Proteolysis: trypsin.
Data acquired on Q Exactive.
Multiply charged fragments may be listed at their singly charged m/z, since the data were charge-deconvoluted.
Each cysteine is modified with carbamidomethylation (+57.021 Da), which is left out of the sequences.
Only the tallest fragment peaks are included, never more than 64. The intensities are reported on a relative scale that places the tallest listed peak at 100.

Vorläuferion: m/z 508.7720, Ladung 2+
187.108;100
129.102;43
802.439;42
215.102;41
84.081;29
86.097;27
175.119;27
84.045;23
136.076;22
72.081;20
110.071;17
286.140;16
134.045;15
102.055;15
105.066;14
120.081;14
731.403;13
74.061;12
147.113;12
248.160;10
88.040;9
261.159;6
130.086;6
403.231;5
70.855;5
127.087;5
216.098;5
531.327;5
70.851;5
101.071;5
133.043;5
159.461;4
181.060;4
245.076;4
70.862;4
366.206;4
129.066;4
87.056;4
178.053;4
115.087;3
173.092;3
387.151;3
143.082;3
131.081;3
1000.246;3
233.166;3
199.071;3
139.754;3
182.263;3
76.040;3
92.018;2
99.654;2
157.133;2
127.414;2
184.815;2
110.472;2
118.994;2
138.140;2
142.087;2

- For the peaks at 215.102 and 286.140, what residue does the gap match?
  The difference is 71.038, which corresponds to alanine (A), residue mass 71.037.

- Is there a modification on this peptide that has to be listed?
  No.

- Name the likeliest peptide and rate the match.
  DVAAEKIDR
Assignment confidence: 0.95
Competing matches: none in contention

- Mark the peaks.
  175.119 y1 | 403.231 y3 | 531.327 y4 | 731.403 y6 | 366.206 y6^2 | 802.439 y7 | 215.102 b2 | 286.140 b3 | 88.040 a1 | 187.108 a2 | 115.087 internal AA-CO | 143.082 internal AA | 72.081 Imm-V | 84.045 Imm-E-H2O | 84.081 Imm-K-NH3 | 86.097 Imm-L/I | 102.055 Imm-E

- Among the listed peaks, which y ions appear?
  y1, y3, y4, y6 and y7.

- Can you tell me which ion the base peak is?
  m/z 187.108: a2, the first 2 residues (DV), charge 1+, minus CO.